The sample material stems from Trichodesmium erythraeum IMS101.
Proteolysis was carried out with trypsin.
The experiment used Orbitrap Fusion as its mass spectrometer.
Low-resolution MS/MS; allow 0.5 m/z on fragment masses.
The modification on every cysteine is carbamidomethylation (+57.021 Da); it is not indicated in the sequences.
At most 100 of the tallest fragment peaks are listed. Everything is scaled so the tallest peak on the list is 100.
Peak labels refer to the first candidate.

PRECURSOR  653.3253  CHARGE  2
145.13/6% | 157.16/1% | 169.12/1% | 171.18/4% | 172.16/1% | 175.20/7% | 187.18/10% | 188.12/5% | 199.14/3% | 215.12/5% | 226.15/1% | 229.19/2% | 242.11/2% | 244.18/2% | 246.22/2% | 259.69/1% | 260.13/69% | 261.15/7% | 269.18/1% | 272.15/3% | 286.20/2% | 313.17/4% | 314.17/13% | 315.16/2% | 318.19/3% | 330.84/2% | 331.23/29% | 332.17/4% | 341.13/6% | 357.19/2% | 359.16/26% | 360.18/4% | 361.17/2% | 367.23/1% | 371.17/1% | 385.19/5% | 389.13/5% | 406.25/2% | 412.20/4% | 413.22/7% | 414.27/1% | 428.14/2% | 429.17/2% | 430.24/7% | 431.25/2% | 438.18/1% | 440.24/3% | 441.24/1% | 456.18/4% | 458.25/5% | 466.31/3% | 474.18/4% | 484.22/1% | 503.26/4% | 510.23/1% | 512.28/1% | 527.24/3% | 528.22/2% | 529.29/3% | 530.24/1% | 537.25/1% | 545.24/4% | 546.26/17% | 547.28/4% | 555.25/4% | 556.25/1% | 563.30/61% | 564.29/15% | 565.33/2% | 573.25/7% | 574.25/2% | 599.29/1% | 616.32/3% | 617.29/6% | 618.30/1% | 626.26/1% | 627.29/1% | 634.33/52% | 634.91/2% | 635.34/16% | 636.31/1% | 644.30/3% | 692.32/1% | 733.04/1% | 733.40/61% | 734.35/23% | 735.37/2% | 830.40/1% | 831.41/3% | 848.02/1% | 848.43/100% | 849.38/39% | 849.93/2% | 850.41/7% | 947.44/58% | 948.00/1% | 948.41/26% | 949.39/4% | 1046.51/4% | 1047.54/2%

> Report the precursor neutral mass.
It is 1304.636 Da, since (m/z − 1.00728) × 2 gives that value.

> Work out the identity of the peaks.
175.20 -> y1; 246.22 -> y2; 466.31 -> y4; 563.30 -> y5; 634.33 -> y6; 733.40 -> y7; 848.43 -> y8; 947.44 -> y9; 1046.51 -> y10; 145.13 -> b2; 260.13 -> b3; 359.16 -> b4; 458.25 -> b5; 573.25 -> b6; 546.26 -> y5-NH3; 616.32 -> y6-H2O; 617.29 -> y6-NH3; 831.41 -> y8-NH3; 341.13 -> b4-H2O; 440.24 -> b5-H2O; 555.25 -> b6-H2O; 331.23 -> a4; 430.24 -> a5; 360.18 -> b4+i; 441.24 -> b5-H2O+i; 547.28 -> y5-NH3+i; 556.25 -> b6-H2O+i; 564.29 -> y5+i; 574.25 -> b6+i; 618.30 -> y6-NH3+i; 734.35 -> y7+i; 849.38 -> y8+i; 1047.54 -> y10+i

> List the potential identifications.
SGDVVDVAPGYAR
Match probability: 0.99
Not ruled out: none

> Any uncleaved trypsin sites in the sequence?
Zero.